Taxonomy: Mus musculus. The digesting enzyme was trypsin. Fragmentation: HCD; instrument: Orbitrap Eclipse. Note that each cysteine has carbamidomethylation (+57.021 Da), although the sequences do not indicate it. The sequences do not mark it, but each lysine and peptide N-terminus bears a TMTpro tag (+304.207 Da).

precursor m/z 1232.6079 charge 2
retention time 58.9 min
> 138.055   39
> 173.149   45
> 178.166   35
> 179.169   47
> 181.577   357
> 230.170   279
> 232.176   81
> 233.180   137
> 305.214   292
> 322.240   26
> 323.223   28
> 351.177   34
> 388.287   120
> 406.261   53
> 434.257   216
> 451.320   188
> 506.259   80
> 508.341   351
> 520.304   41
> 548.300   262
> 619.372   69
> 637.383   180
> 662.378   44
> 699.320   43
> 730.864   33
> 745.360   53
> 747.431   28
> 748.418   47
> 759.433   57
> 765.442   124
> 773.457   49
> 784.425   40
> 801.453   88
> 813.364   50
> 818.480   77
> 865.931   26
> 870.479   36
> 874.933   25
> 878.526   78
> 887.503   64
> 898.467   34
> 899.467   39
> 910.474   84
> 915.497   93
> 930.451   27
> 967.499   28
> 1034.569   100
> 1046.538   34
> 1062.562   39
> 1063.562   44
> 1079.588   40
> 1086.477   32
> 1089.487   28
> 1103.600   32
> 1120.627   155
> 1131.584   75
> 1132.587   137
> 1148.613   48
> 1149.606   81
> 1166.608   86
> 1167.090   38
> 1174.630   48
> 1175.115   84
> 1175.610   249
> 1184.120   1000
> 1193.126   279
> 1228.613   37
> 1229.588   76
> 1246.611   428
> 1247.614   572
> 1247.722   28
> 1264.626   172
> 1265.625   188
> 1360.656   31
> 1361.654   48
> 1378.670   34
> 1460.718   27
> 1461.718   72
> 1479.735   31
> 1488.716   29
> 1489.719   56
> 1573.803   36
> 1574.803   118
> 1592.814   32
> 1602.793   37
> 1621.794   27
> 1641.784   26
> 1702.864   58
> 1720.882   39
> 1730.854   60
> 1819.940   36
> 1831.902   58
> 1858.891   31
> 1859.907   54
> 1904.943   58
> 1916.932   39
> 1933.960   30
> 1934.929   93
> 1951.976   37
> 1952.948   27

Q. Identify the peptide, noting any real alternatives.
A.
  ENPRNFS[+79.9663]DNQLQEGK (prob. 99%)

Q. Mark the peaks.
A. 305.214 tag ion, 406.261 a1, 434.257 b1, 451.320 y1, 508.341 y2, 520.304 a2, 548.300 b2, 619.372 y3-H2O, 637.383 y3, 747.431 y4-H2O, 748.418 y4-NH3, 765.442 y4, 773.457 a4, 784.425 b4-NH3, 801.453 b4, 878.526 y5, 887.503 a5, 898.467 b5-NH3, 915.497 b5, 1034.569 a6, 1062.562 b6, 1063.562 b6 M+1, 1103.600 y7-NH3, 1120.627 y7, 1131.584 b7-H3PO4, 1246.611 b8-H3PO4, 1247.614 b8-H3PO4 M+1, 1360.656 b9-H3PO4, 1361.654 b9-H3PO4 M+1, 1488.716 b10-H3PO4, 1858.891 b13-H3PO4, 1859.907 b13-H3PO4 M+1, 1916.932 y13